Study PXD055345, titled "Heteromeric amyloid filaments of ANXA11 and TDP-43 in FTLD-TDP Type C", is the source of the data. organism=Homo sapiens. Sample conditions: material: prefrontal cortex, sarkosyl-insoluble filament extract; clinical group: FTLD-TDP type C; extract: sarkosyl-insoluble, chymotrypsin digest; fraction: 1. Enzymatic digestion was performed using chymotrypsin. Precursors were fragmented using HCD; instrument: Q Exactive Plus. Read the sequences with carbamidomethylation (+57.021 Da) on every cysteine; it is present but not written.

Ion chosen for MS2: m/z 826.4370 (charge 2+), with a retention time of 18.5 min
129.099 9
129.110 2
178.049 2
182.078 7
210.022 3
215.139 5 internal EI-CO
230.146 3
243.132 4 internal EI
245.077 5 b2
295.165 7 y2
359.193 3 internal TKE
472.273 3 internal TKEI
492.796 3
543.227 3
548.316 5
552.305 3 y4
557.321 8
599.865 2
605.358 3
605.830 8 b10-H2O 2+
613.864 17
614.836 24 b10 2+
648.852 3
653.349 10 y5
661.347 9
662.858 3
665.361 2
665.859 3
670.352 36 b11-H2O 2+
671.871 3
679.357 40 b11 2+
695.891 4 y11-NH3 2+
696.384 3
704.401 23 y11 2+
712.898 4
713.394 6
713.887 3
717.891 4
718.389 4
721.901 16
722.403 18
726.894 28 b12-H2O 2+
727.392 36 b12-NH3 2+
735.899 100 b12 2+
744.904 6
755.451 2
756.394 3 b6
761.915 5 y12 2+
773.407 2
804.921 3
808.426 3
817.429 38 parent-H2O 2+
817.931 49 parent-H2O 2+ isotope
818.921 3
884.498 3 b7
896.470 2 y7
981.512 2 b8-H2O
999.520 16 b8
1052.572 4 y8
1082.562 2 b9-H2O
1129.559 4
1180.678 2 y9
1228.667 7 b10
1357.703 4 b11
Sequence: EDLNKRKDTKEIY
ID confidence: high
Runners-up: n/a
Modified residues: none; Formula: C71H118N20O25; Calculated monoisotopic mass: 1650.8577 Da; Bond coverage: 11 of 12; Observed mass: 1650.859 Da; Order not fixed by the main ion series: L3-N4